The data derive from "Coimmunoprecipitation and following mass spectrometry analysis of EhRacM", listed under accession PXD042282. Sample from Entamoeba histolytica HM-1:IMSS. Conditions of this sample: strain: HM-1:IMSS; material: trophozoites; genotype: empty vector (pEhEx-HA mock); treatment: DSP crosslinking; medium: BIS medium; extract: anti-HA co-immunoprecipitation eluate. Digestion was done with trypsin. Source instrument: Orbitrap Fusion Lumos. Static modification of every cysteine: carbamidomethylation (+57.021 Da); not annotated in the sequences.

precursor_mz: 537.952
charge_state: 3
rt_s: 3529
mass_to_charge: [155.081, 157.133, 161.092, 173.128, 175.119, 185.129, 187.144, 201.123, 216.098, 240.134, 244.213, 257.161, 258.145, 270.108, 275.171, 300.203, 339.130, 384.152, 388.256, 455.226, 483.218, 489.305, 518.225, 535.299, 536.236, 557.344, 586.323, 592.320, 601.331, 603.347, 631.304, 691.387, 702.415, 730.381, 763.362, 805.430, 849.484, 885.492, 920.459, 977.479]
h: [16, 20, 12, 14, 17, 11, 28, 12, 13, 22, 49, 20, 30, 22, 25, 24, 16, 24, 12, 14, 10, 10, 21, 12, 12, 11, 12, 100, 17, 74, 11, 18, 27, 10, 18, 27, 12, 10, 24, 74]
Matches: {"EKYDINFVNTIQK": "99%"}
Formula: C73H114N18O23 | Calculated mass: 1610.8304 Da | Share of listed intensity explained: 34% | Neutral mass: 1610.834 Da
Peak labels:
b2-H2O: 240.134
y2-H2O: 257.161
b2: 258.145
y2: 275.171
y3: 388.256
y4: 489.305
b4-H2O: 518.225
b4: 536.236
y5-NH3: 586.323
y5: 603.347
b5-H2O: 631.304
y6: 702.415
b6: 763.362
y7: 849.484